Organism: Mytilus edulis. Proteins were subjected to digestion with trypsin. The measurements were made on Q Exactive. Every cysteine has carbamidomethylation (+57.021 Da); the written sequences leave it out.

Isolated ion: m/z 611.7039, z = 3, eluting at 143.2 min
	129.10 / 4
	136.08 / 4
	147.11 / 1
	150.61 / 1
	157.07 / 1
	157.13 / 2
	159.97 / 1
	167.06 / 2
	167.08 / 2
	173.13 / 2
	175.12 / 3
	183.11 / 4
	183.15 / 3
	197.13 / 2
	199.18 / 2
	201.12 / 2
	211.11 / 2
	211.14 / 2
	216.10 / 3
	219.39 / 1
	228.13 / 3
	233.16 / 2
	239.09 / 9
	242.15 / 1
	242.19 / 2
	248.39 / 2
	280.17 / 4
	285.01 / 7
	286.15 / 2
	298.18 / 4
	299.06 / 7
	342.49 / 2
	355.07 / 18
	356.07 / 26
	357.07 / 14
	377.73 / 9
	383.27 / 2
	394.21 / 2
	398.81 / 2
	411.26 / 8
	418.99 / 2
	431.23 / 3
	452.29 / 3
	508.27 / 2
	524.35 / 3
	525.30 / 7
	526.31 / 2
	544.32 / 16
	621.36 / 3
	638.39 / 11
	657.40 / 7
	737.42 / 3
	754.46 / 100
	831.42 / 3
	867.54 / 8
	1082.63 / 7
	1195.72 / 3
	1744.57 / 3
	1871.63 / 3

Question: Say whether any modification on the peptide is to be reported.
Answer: No.

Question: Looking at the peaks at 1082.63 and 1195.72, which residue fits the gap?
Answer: The difference is 113.09, which corresponds to leucine or isoleucine (L/I), residue mass 113.08.

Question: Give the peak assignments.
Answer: 175.12 is y1+ +R; 431.23 is y3+ +QQ; 544.32 is y4+ +L; 657.40 is y5+ +L; 754.46 is y6+ +P; 377.73 is y6++; 867.54 is y7+ +L; 1082.63 is y9+ +SQ; 1195.72 is y10+ +I; 228.13 is b2+ +IN; 525.30 is b5+ +PSL; 638.39 is b6+ +L; 286.15 is y2-NH3+; 526.31 is y4-H2O+; 737.42 is y6-NH3+; 211.11 is b2-NH3+; 508.27 is b5-NH3+; 621.36 is b6-NH3+; 173.13 is internal-SL-CO; 183.11 is internal-SL-H2O; 183.15 is internal-LP-CO; 201.12 is internal-SL; 211.14 is internal-LP; 216.10 is internal-SQ; 242.15 is internal-QL; 280.17 is internal-PSL-H2O; 298.18 is internal-PSL; 411.26 is internal-PSLL; 452.29 is internal-QLPL

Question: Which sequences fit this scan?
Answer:
#1 INPSLLISQLPLLQQR (confident, 99%)